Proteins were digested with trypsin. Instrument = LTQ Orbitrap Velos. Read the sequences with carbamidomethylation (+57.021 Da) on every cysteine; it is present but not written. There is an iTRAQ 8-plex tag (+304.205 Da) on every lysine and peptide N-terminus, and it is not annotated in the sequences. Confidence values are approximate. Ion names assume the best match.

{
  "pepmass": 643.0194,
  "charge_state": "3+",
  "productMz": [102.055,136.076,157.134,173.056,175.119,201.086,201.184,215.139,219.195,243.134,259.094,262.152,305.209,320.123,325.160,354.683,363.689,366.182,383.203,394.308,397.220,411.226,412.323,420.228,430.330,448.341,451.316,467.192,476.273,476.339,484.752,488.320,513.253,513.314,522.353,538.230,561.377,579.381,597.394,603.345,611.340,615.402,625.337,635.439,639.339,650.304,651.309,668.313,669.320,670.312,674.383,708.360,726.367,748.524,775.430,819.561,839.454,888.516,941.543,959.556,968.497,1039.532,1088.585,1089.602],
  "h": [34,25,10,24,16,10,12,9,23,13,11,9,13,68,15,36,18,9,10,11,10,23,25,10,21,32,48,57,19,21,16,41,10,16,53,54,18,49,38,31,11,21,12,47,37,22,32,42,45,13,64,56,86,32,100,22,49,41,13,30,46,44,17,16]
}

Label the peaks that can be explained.
102.06 (Imm-E), 136.08 (Imm-Y), 175.12 (y_1), 262.15 (y_2), 476.27 (b_3), 488.32 (y_4), 603.35 (y_5), 611.34 (a_4), 639.34 (b_4), 674.38 (y_6), 708.36 (b_5-H2O), 726.37 (b_5), 775.43 (y_7), 839.45 (b_6), 888.52 (y_8), 941.54 (y_9-H2O), 959.56 (y_9), 968.50 (b_7), 1039.53 (b_8), 1088.59 (y_10)

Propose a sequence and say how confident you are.
GGGYSLEALTADLLSR
Assignment confidence: 99%

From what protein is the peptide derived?
3'-5' exonuclease domain-containing protein (PTTT1_LOCUS3048, A0A8J9TD99), residues 140 to 155.

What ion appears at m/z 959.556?
m/z 959.556 corresponds to y_9, i.e. the last 9 residues (ALTADLLSR), charge 1+.

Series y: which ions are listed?
y1, y2, y4, y5, y6, y7, y8, y9 and y10.

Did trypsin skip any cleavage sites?
Zero.